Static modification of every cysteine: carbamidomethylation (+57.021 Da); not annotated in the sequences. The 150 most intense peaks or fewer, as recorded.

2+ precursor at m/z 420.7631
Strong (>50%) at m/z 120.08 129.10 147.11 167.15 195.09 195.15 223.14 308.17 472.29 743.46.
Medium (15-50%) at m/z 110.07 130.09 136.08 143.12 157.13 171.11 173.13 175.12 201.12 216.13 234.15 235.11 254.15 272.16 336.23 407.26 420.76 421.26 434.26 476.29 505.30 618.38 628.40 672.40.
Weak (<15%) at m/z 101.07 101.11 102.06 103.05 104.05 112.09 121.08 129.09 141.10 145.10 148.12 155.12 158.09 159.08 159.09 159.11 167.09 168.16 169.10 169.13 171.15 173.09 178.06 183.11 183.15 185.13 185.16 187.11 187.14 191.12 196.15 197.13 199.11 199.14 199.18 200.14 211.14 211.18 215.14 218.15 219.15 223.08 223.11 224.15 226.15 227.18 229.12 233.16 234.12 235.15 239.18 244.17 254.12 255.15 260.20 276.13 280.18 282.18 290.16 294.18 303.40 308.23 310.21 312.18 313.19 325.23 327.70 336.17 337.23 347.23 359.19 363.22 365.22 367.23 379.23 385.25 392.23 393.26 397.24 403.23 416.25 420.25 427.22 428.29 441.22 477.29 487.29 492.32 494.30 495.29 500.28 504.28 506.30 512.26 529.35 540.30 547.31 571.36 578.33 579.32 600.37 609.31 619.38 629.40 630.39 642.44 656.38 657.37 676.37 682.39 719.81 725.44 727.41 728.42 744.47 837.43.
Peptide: PIVPSSIK (probable, 90%)
Formula: C39H69N9O11; Mass error: -0.0 ppm; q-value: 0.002; Neutral mass: 839.512 Da
Peak identities: 147.11 y1 +K, 260.20 y2 +I, 347.23 y3 +S, 434.26 y4 +S, 630.39 y6 +VP, 743.46 y7 +I, 211.14 b2 +PI, 310.21 b3 +V, 407.26 b4 +P, 494.30 b5 +S, 129.10 y1-H2O, 130.09 y1-NH3, 416.25 y4-H2O, 476.29 b5-H2O, 183.15 a2, 420.76 prec^2, 101.11 imm K, 148.12 y1 M+1, 477.29 b5-H2O M+1, 744.47 y7 M+1

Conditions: The proteins had been digested by trypsin. Fragmentation by HCD.